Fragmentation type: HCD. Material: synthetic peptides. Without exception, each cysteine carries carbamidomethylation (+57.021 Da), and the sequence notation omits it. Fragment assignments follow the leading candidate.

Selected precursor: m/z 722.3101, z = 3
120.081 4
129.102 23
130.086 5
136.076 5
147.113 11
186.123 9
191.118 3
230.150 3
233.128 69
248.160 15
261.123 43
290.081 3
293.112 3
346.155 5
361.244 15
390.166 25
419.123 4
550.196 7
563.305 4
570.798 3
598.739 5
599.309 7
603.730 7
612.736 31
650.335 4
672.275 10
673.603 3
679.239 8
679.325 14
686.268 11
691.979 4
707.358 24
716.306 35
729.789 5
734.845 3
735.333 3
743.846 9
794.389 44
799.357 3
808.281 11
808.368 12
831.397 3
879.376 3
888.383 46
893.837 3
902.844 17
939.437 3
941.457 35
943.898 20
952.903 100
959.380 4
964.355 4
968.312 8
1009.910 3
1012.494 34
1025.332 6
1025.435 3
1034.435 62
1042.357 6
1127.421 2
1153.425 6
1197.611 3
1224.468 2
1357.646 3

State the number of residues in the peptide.
Length: 19 residues.

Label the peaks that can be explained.
147.113 [y1], 248.160 [y2], 361.244 [y3], 563.305 [y5], 650.335 [y6], 707.358 [y7], 794.389 [y8], 941.457 [y9], 1012.494 [y10], 570.798 [y11++], 1197.611 [y12], 599.309 [y12++], 1357.646 [y13], 679.325 [y13++], 743.846 [y14++], 808.368 [y15++], 888.383 [y16++], 952.903 [y17++], 1034.435 [y18++], 261.123 [b2], 390.166 [b3], 550.196 [b4], 679.239 [b5], 808.281 [b6], 968.312 [b7], 1025.332 [b8], 1153.425 [b9], 1224.468 [b10], 612.736 [b10++], 686.268 [b11++], 729.789 [b12++], 902.844 [b16++], 959.380 [b17++], 1009.910 [b18++], 129.102 [y1-H2O], 130.086 [y1-NH3], 230.150 [y2-H2O], 734.845 [y14-H2O++], 735.333 [y14-NH3++], 799.357 [y15-H2O++], 879.376 [y16-H2O++], 943.898 [y17-H2O++], 1025.435 [y18-H2O++], 603.730 [b10-H2O++], 893.837 [b16-H2O++], 233.128 [a2], 716.306 [precursor-H2O+++], 186.123 [int GK], 290.081 [int EC], 293.112 [int YE], 346.155 [int CGK], 419.123 [int ECE], 120.081 [imm F], 136.076 [imm Y]

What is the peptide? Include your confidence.
- PYECEECGKAFSGSSDLTK (very high, 99%)

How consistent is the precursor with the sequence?
We calculate m/z 722.3102, so the error is -0.2 ppm.

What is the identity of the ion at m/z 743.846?
m/z 743.846 is due to y14++, that is, the last 14 residues (ECGKAFSGSSDLTK), charge 2+.

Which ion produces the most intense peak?
The signal at m/z 952.903 corresponds to y17++, namely the last 17 residues (ECEECGKAFSGSSDLTK), charge 2+.